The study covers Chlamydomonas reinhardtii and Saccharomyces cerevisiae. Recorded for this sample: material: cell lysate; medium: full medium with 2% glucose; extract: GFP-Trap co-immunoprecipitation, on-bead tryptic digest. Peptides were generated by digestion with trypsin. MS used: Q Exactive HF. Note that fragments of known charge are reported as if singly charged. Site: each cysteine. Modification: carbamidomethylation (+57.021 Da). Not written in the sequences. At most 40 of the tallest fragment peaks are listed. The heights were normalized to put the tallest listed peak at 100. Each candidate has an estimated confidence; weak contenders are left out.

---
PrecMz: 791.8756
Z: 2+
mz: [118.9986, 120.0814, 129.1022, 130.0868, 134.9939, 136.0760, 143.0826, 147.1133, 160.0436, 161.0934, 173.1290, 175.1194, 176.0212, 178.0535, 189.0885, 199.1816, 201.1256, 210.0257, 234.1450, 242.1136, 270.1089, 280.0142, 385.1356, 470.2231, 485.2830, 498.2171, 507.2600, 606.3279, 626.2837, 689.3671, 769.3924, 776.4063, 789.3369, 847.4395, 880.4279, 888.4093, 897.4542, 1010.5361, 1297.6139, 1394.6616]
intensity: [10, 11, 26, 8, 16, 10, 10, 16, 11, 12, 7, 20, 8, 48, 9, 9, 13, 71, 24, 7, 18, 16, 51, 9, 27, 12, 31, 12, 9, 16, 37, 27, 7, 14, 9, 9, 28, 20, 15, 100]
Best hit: STPGDDIQYVCISK
Certainty: 0.99
Monoisotopic mass: 1581.7345 Da
Precursor error: +1.4 ppm
Bonds covered: 9 of 13
From protein: tRNA:m(4)X modification enzyme TRM13 (TRM13, Q12383)
Precursor neutral mass: 1581.737 Da
Fragment matches: 129.1022 y(1)-H2O, 130.0868 y(1)-NH3, 136.0760 imm Y, 147.1133 y(1), 161.0934 a(2), 173.1290 int(IS-CO), 189.0885 b(2), 201.1256 int(IS), 234.1450 y(2), 270.1089 int(PGD), 385.1356 int(PGDD), 498.2171 int(PGDDI), 507.2600 y(4), 606.3279 y(5), 626.2837 int(PGDDIQ), 769.3924 y(6), 880.4279 y(7)-NH3, 897.4542 y(7), 1010.5361 y(8), 1297.6139 y(11), 1394.6616 y(12)